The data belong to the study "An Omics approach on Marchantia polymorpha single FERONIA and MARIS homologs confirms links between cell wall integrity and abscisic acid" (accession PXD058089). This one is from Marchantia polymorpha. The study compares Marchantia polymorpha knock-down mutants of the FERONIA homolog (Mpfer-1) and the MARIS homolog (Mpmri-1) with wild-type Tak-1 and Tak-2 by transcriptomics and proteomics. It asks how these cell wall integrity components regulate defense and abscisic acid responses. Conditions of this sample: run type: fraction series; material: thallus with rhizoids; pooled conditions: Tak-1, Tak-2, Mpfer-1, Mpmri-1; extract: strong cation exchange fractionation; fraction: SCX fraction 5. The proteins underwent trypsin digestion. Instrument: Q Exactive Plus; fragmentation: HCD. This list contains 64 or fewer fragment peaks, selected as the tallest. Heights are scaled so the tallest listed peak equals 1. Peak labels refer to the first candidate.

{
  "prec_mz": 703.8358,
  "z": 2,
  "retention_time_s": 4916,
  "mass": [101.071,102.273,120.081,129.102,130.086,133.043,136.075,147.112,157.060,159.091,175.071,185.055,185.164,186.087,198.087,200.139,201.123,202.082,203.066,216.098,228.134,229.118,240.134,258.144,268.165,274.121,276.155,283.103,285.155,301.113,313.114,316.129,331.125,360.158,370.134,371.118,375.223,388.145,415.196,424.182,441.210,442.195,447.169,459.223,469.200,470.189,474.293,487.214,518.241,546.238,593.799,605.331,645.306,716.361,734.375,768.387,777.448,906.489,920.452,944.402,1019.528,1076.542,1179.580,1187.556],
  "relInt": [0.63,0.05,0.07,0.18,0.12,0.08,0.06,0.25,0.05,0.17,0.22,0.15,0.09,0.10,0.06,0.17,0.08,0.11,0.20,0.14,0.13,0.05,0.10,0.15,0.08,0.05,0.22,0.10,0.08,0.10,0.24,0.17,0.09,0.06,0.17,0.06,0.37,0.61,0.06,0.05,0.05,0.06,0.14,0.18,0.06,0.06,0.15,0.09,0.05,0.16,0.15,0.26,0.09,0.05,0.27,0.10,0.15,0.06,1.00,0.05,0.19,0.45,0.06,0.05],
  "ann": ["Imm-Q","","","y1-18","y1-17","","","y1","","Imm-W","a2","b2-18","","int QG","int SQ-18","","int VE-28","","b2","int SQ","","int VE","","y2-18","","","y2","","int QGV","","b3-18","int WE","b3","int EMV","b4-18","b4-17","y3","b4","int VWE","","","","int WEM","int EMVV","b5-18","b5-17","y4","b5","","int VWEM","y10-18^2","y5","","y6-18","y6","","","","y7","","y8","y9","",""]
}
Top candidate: DSQGVWEMVVEK [secure]
Modifications: none; Formula: C61H95N15O21S; Calculated monoisotopic mass: 1405.6548 Da; Precursor mass error: +1.6 ppm; Backbone bonds with an ion: 10 of 11; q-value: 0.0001; Protein's organism: Marchantia polymorpha; Residues whose order the peaks leave open: D1-S2